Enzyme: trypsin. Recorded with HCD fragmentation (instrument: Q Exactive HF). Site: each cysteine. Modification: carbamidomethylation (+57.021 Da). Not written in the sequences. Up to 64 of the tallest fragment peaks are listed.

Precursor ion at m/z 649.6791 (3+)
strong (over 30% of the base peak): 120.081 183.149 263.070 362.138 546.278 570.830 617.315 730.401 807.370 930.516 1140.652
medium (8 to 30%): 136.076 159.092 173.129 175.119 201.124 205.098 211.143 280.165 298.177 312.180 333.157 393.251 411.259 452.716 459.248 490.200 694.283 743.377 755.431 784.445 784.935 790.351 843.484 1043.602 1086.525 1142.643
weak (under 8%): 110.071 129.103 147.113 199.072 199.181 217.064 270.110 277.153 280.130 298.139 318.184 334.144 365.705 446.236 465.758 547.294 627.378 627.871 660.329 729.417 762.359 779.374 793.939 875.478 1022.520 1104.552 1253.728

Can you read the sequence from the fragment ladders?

The precursor ion at m/z 649.6791 carries charge 3+, so its neutral mass is 1946.015 Da.

In the y series, reading runs from the C-terminus and begins at water plus a proton (19.018):
y1 175.119: +156.101 = R
y2 312.180: +137.061 = H
y3 459.248: +147.068 = F
y4 546.278: +87.030 = S
y5 617.315: +71.037 = A
y6 730.401: +113.086 = L/I
y7 843.484: +113.083 = L/I
y8 930.516: +87.032 = S
y9 1043.602: +113.086 = L/I
y10 1140.652: +97.050 = P
y11 1253.728: +113.076 = L/I
From the end of the y ladder to the whole peptide (MH+): 693.29 = a stretch of undetermined residues

The b series is read from the N-terminus and starts from a proton (1.007):
b2 263.070: +262.063 = a gap consistent with D + M(+15.99), or M + M
b3 362.138: +99.068 = V
b4 490.200: +128.062 = Q
b6 694.283: +204.083 = a gap consistent with F + G
b7 807.370: +113.087 = L/I

The steps fix <gap 262.063>VQ<gap 204.083>LPLSLLASFHR, where a mass stands for residues that they leave open. L = Leu or Ile.

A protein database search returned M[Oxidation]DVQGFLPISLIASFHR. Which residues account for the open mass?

The gap of 262.063 is M[Oxidation]D, calculated 262.062.
The gap of 204.083 is GF, calculated 204.090.
Whole peptide: calculated 1946.008 Da, measured 1946.015.

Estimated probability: 99%
Interpreted peaks: immonium H 110.07; immonium F 120.08; internal IS-CO 173.13; y(1) 175.12; internal LP-CO 183.15; b(2)-CH4SO 199.07; internal IS 201.12; internal GF 205.10; internal LP 211.14; b(2) 263.07; internal PIS-H2O 280.17; b(3)-CH4SO 298.14; internal PIS 298.18; y(2) 312.18; internal GFL 318.18; internal QGF 333.16; a(3) 334.14; b(3) 362.14; y(6) 2+ 365.71; internal LPIS 411.26; internal QGFL 446.24; y(3) 459.25; y(8) 2+ 465.76; b(4) 490.20; y(4) 546.28; y(10) 2+ 570.83; y(5) 617.32; y(11) 2+ 627.38; b(6) 694.28; y(13) 2+ 729.42; y(6) 730.40; b(7)-CH4SO 743.38; a(7) 779.37; y(14)-H2O 2+ 784.45; y(14)-NH3 2+ 784.94; b(7)-NH3 790.35; b(7) 807.37; y(7) 843.48; y(8) 930.52; y(9) 1043.60; b(10)-H2O 1086.53; y(10) 1140.65; y(11) 1253.73